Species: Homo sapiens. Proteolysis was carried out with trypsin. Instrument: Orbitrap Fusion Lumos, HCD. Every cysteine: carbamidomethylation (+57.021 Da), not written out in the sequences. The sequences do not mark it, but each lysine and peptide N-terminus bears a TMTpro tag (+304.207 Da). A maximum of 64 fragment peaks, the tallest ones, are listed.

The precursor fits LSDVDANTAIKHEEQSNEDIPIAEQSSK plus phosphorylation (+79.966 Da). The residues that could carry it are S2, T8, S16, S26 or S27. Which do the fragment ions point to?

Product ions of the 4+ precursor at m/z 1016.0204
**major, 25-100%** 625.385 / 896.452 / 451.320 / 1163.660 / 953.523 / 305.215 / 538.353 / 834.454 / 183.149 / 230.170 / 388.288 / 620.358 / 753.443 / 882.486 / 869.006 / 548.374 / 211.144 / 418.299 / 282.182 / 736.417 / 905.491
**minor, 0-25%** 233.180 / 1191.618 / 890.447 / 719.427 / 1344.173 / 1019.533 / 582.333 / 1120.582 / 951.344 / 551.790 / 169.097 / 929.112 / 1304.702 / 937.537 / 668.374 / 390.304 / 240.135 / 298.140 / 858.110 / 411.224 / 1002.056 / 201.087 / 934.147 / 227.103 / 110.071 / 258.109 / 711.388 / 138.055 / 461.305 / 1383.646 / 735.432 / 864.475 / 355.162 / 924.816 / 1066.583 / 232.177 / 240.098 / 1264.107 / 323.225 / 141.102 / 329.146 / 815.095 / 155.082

It is S16, and not T8, that fits b11++ at 869.006, b8 at 1120.582 and b9 at 1191.618. Agreement with y3 at 625.385, y6 at 953.523 and y8 at 1163.660 is found for S16 but not for S26. Compatible with y3 at 625.385, y6 at 953.523 and y8 at 1163.660: S16. Not compatible: S27. Site = S16; peptide = LSDVDANTAIKHEEQS(ph)NEDIPIAEQSSK.

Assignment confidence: high
Peak assignments: [(451.320, "y1 +K"), (538.353, "y2 +S"), (625.385, "y3 +S"), (753.443, "y4 +Q"), (882.486, "y5 +E"), (953.523, "y6 +A"), (1163.660, "y8 +PI"), (582.333, "y8++"), (418.299, "b1 +L"), (620.358, "b3 +SD"), (719.427, "b4 +V"), (834.454, "b5 +D"), (905.491, "b6 +A"), (1019.533, "b7 +N"), (1120.582, "b8 +T"), (1191.618, "b9 +A"), (1304.702, "b10 +I"), (869.006, "b11++ +K"), (937.537, "b12++ +H"), (1002.056, "b13++ +E"), (668.374, "b13+++"), (1066.583, "b14++ +E"), (711.388, "b14+++"), (929.112, "b19+++"), (735.432, "y4-H2O"), (736.417, "y4-NH3"), (864.475, "y5-H2O"), (1344.173, "b19-H3PO4++"), (390.304, "a1"), (183.149, "internal IP-CO"), (201.087, "internal AE"), (211.144, "internal IP"), (240.098, "internal EQ-H2O"), (258.109, "internal EQ"), (282.182, "internal PIA"), (329.146, "internal AEQ"), (411.224, "internal PIAE"), (110.071, "Imm-H"), (305.215, "whole tag")]